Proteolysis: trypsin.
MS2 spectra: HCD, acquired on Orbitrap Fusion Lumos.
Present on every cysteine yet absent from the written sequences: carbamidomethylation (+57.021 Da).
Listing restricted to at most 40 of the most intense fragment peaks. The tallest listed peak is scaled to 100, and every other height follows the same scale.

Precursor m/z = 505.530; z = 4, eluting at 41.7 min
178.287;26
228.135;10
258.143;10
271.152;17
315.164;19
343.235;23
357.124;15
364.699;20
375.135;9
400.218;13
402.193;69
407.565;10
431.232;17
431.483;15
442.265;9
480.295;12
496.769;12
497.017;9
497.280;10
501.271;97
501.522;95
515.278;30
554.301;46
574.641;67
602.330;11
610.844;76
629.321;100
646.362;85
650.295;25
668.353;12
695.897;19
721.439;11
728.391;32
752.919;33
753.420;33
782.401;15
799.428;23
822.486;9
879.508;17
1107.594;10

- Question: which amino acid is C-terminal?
  The residue is lysine (K).

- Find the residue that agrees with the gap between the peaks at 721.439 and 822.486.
  With a residue mass of 101.048, threonine (T) matches the gap of 101.047.

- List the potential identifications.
  RNMINVALNNGTLQHPVK
Est. probability: 99%
Lower-ranked matches: n/a

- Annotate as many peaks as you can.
  228.135 is internal-IN; 258.143 is b4 2+; 271.152 is b2; 315.164 is b5 2+; 343.235 is y3; 364.699 is b6 2+; 400.218 is b7 2+; 402.193 is b3; 407.565 is y11 3+; 480.295 is y4; 497.280 is y9 2+; 501.271 is prec-NH3 4+; 501.522 is prec-NH3 4+ M+1; 515.278 is b4; 554.301 is y10 2+; 602.330 is y11-NH3 2+; 610.844 is y11 2+; 629.321 is b5; 646.362 is y12 2+; 695.897 is y13 2+; 721.439 is y6; 728.391 is b6; 752.919 is y14 2+; 753.420 is y14 2+ M+1; 782.401 is b7-NH3; 799.428 is b7; 822.486 is y7; 879.508 is y8; 1107.594 is y10

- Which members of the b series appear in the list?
  b2, b3, b4, b5, b6 and b7.

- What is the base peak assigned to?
  The peak at m/z 629.321 is assigned to b5, which represents the first 5 residues (RNMIN), charge 1+.

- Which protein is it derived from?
  Small ribosomal subunit protein uS5 (rpsE, P0A7W3), residues 69 to 86.